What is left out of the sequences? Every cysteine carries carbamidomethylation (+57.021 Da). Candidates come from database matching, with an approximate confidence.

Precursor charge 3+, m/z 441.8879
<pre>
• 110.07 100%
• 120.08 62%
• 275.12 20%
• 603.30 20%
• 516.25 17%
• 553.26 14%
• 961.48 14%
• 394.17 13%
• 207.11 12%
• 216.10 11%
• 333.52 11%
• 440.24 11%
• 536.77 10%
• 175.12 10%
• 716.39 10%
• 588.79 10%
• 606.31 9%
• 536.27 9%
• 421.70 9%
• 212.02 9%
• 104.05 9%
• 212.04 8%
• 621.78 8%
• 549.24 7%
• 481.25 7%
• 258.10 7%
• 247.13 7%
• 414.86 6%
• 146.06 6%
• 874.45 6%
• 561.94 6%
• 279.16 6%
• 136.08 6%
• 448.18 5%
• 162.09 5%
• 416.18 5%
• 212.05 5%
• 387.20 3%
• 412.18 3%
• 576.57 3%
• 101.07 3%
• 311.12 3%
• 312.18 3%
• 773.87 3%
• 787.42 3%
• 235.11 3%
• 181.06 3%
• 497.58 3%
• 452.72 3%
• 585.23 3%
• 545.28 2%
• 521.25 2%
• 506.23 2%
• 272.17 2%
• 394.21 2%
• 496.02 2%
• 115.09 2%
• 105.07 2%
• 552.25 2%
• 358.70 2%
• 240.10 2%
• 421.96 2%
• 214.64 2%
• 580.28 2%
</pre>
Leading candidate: FSQSSALYQHR
Match probability: 99%
Modifications: none
Formula: C58H86N18O18
Share of listed intensity explained: 57%
Taxon: Homo sapiens
Residues whose order the peaks leave open: none
Ion assignments: 110.07 [immonium H]; 120.08 [immonium F]; 603.30 [y4]; 961.48 [y8]; 207.11 [a2]; 216.10 [internal SQ]; 440.24 [y3]; 536.77 [y9-NH3^2]; 175.12 [y1]; 716.39 [y5]; 588.79 [y10^2]; 536.27 [y9-H2O^2]; 481.25 [y8^2]; 874.45 [y7]; 136.08 [immonium Y]; 101.07 [immonium Q]; 312.18 [y2]; 787.42 [y6]; 235.11 [b2]; 545.28 [y9^2]; 394.21 [y6^2]; 358.70 [y5^2]; 580.28 [y10-NH3^2]

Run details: Sampled organism(s): Homo sapiens. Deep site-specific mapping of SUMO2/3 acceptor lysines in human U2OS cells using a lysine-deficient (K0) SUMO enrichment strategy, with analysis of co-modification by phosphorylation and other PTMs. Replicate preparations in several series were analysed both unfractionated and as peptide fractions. Recorded for this sample: strain: U2OS; material: cells; method: Q Exactive HF; fraction: F5. The protein sample was treated with trypsin for digestion. The experiment used HCD for fragmentation.